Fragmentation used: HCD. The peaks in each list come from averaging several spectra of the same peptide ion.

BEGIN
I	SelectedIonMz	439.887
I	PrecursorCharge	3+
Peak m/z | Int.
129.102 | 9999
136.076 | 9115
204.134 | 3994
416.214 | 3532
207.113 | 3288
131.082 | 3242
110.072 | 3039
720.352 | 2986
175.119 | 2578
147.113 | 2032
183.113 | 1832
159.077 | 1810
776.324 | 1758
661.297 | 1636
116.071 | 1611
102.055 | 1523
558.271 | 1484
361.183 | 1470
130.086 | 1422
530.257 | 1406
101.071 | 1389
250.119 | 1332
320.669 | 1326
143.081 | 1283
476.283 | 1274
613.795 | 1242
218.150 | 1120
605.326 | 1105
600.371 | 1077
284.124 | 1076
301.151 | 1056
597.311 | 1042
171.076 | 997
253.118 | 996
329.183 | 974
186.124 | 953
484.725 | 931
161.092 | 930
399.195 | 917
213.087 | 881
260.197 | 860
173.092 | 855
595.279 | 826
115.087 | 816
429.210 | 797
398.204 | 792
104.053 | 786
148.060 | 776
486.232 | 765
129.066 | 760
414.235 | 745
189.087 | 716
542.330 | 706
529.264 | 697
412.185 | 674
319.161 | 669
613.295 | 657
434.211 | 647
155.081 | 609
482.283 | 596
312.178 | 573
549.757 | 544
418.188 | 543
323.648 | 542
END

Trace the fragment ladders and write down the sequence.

Precursor m/z 439.887 at 3+ works out to 1316.639 Da neutral mass.

y series | from C-terminus | start H2O + H+ (19.018):
y1 147.113: +128.095 = K
y2 204.134: +57.021 = G
y3 319.161: +115.027 = D
y4 416.214: +97.053 = P
y5 530.257: +114.043 = N
y6 661.297: +131.040 = M
y7 776.324: +115.027 = a mass that would fit D
From: last y ion; to: whole peptide (MH+); difference: 541.32 = a stretch that the mass alone does not identify

Series: b; read from: N-terminus; start: a proton (1.007):
b2 186.124: +185.117 = a gap consistent with G + K
b3 301.151: +115.027 = D
b4 414.235: +113.084 = L/I
b5 542.330: +128.095 = K

Reading, N- to C-terminus: [185.117 Da]DLK[115.027 Da]MNPDGK (unresolved stretches are given as masses). Any L could be I.

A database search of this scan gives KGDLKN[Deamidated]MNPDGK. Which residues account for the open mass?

Gap 185.117 -> KG (185.116)
Gap 115.027 -> N[Deamidated] (115.027)
Whole peptide: calculated 1316.639 Da, measured 1316.639.

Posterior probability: 0.98
Interpreted peaks:
104.053 imm. M
129.102 y1-H2O
130.086 y1-NH3
147.113 y1
186.124 b2
204.134 y2
284.124 b3-NH3
301.151 b3
319.161 y3
320.669 b6-NH3^2+
329.183 b6^2+
398.204 y4-H2O
414.235 b4
416.214 y4
434.211 parent-NH3^3+
530.257 y5
542.330 b5
595.279 y11^2+
661.297 y6
776.324 y7